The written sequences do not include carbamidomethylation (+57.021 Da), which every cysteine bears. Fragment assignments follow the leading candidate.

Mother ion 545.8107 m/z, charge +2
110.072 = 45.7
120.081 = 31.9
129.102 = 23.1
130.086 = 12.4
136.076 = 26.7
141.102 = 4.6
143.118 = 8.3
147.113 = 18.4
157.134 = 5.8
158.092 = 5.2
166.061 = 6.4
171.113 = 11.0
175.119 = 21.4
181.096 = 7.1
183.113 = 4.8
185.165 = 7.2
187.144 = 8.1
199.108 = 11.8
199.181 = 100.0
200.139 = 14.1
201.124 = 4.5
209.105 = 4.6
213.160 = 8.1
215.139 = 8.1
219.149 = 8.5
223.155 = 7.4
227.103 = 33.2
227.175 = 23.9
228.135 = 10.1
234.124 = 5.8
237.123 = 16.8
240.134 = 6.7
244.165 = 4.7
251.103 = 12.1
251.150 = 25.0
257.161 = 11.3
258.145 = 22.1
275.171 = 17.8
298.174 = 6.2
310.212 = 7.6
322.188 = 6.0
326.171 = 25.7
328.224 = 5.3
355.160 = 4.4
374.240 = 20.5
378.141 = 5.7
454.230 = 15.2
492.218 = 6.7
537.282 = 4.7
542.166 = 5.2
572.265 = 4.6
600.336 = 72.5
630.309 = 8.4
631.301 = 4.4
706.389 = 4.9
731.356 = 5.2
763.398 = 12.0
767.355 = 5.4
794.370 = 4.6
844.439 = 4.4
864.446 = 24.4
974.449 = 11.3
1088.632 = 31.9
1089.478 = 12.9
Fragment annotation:
| m/z | ion |
|---|---|
| 147.11 | y1 |
| 275.17 | y2 |
| 374.24 | y3 |
| 600.34 | y5 |
| 763.40 | y6 |
| 864.45 | y7 |
| 227.18 | b2 |
| 328.22 | b3 |
| 129.10 | y1-H2O |
| 130.09 | y1-NH3 |
| 257.16 | y2-H2O |
| 258.15 | y2-NH3 |
| 310.21 | b3-H2O |
| 199.18 | a2 |
| 326.17 | internal PEV |
| 454.23 | internal PEVQ |
| 136.08 | imm(Y) |
Potential peptides: {"IITYPEVQK": "99%"}
PTMs: none | Calculated monoisotopic mass: 1089.6070 Da | Explained intensity: 47% | Order taken from the database: P5-E6

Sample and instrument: Species in the dataset: Spodoptera frugiperda and Trichoplusia ni. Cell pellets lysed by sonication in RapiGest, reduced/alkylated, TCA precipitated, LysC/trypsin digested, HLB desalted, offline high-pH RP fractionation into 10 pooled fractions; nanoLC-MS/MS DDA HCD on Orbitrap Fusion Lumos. Sample details: strain: Sf21; material: cells; extract: tryptic peptides, high pH reversed-phase prefractionated; method: MaxQuant Andromeda peak list, HCD FTMS. The protease here was trypsin. Fragment m/z values are singly charged equivalents where a charge could be assigned, and as recorded otherwise.